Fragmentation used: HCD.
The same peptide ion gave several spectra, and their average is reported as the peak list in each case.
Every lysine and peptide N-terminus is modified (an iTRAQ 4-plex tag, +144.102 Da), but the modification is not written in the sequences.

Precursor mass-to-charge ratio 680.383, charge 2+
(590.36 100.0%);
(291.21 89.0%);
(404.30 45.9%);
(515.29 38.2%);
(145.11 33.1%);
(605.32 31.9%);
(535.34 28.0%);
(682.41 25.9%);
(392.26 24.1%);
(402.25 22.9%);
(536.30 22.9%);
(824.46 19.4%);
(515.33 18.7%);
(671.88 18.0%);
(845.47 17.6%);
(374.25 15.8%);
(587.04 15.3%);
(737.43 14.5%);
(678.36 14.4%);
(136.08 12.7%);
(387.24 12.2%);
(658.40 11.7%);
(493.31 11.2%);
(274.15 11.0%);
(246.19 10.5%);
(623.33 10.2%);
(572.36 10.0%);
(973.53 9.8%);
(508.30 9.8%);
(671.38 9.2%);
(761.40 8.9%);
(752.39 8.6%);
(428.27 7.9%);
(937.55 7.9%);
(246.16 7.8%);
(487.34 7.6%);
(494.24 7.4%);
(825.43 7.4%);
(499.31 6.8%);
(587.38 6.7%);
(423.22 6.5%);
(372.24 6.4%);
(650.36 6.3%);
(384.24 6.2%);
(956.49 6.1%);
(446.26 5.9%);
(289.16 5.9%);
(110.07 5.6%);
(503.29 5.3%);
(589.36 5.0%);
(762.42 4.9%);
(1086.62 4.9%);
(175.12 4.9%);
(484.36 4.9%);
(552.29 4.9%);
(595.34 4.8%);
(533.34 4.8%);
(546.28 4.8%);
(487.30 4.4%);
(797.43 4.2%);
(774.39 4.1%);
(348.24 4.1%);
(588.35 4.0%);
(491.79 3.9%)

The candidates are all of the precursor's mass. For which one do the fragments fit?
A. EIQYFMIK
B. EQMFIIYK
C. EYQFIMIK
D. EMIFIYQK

Answer: A

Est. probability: 99%
Assignments: 291.21: y1 | 404.30: y2 | 535.34: y3 | 682.41: y4 | 845.47: y5 | 973.53: y6 | 1086.62: y7 | 274.15: b1 | 387.24: b2 | 515.29: b3 | 678.36: b4 | 825.43: b5 | 246.16: a1 | 487.30: a3 | 650.36: a4 | 797.43: a5 | 671.38: precursor-H2O²⁺ | 552.29: int. IQYF | 136.08: Imm-Y | 145.11: tag ion